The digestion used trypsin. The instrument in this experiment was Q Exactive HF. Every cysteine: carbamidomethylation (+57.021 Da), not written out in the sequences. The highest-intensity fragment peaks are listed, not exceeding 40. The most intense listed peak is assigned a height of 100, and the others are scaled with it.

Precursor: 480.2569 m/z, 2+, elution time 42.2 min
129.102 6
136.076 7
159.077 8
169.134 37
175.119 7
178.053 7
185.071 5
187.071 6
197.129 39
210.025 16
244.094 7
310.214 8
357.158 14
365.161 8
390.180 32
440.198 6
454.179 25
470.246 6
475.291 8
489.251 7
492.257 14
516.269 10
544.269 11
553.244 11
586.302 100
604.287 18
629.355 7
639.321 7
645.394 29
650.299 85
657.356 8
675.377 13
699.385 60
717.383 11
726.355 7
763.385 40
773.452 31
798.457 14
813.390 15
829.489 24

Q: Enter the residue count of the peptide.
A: 8 residues in total.

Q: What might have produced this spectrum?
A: PVLPVCM[+15.9949]K
Match probability: 0.99
Alternative assignments: none found

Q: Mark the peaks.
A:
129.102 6 y1-H2O
136.076 7 unassigned
159.077 8 unassigned
169.134 37 a2
175.119 7 unassigned
178.053 7 unassigned
185.071 5 unassigned
187.071 6 unassigned
197.129 39 b2
210.025 16 unassigned
244.094 7 unassigned
310.214 8 b3
357.158 14 int(PVC)
365.161 8 unassigned
390.180 32 y3-CH4SO
440.198 6 unassigned
454.179 25 y3
470.246 6 int(LPVC)
475.291 8 unassigned
489.251 7 y4-CH4SO
492.257 14 unassigned
516.269 10 unassigned
544.269 11 unassigned
553.244 11 y4
586.302 100 y5-CH4SO
604.287 18 unassigned
629.355 7 unassigned
639.321 7 unassigned
645.394 29 unassigned
650.299 85 y5
657.356 8 unassigned
675.377 13 unassigned
699.385 60 y6-CH4SO
717.383 11 unassigned
726.355 7 unassigned
763.385 40 y6
773.452 31 unassigned
798.457 14 y7-CH4SO
813.390 15 b7
829.489 24 unassigned